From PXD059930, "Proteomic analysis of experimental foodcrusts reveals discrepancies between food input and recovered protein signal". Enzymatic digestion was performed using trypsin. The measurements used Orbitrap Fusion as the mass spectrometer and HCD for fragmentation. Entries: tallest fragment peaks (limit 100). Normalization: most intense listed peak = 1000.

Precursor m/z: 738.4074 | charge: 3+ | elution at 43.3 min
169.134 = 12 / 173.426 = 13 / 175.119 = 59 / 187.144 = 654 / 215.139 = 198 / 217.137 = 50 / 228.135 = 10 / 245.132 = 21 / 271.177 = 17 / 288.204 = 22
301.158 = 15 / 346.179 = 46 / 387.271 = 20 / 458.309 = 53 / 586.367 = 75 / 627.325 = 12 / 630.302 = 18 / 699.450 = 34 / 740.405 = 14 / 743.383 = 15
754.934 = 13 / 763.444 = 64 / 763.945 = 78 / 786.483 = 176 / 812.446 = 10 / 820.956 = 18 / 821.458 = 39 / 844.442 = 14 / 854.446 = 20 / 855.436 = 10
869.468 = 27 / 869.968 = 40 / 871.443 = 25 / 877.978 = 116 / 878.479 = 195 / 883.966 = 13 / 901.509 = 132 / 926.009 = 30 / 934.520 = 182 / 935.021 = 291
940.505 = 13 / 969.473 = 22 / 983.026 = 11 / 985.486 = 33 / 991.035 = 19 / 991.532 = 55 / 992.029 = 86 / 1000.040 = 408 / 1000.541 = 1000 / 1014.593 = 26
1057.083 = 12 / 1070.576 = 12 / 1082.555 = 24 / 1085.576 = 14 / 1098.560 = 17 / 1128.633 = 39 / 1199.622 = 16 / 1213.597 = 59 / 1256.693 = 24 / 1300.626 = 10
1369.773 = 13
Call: TIMLNDRIQNLDSLQAVLR
Posterior probability: 0.99
Competing matches: n/a
PTMs: none; Formula: C94H165N29O30S; Monoisotopic mass: 2212.1998 Da; Explained intensity: 68%; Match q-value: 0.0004; Species: Beta vulgaris; Precursor neutral mass: 2212.200 Da; Stretches of unproven order: T1-I2
What each peak is: 175.119 is y1, 288.204 is y2, 387.271 is y3, 458.309 is y4, 586.367 is y5, 699.450 is y6, 786.483 is y7, 901.509 is y8, 1014.593 is y9, 1128.633 is y10, 1256.693 is y11, 1369.773 is y12, 763.444 is y13++, 820.956 is y14++, 877.978 is y15++, 934.520 is y16++, 1000.040 is y17++, 215.139 is b2, 346.179 is b3, 1085.576 is b9, 1199.622 is b10, 271.177 is y2-NH3, 754.934 is y13-NH3++, 812.446 is y14-NH3++, 926.009 is y16-NH3++, 991.035 is y17-H2O++, 991.532 is y17-NH3++, 187.144 is a2, 217.137 is internal-IM-CO, 228.135 is internal-LN, 245.132 is internal-IM, 763.945 is y13++ iso1, 878.479 is y15++ iso1, 935.021 is y16++ iso1, 992.029 is y17-NH3++ iso1